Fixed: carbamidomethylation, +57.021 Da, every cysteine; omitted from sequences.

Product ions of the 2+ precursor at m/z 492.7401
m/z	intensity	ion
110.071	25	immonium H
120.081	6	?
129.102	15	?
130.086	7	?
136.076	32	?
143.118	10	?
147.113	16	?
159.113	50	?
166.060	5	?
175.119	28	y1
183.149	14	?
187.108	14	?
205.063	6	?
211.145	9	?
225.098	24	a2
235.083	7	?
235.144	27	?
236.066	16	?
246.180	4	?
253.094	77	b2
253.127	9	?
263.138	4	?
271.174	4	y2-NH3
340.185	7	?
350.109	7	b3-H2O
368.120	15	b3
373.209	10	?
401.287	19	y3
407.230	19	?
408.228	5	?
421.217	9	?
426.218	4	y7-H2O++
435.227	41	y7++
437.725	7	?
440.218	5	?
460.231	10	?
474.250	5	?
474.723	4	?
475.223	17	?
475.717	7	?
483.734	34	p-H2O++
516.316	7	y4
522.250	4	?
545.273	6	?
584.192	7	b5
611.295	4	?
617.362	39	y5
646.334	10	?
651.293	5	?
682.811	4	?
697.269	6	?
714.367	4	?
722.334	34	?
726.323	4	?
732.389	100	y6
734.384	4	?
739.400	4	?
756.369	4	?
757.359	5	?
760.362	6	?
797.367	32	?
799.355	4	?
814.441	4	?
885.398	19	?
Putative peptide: DHDTDLIR
Est. probability: 0.99
Chemical formula: C40H65N13O16; Explained intensity: 45%; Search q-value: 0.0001; Observed mass: 983.466 Da; Stretches of unproven order: none

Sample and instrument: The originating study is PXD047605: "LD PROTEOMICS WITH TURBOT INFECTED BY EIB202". The sample was taken from Scophthalmus maximus. Recorded for this sample: material: liver lipid droplets; time: 48 hours post-injection; treatment: PBS injection (control). The digest was prepared with trypsin. Precursors were fragmented using HCD; instrument: Q Exactive HF.